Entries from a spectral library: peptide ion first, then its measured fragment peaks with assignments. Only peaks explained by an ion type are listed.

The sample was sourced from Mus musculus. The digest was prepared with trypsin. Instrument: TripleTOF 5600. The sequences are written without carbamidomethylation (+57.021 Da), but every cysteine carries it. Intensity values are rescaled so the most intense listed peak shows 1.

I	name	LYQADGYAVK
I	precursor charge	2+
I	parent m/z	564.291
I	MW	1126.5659
Peak m/z	Relative	annotation
101.072	0.163	Q immonium
136.074	1.000	Y immonium
246.180	0.149	y2
249.159	0.676	a2
317.219	0.270	y3
407.159	0.191	int. ADGY
537.303	0.338	y5
723.369	0.230	y7
833.418	0.208	y8-H2O
834.393	0.189	y8-NH3
1014.496	0.191	y9
//
Estimated probability: 99%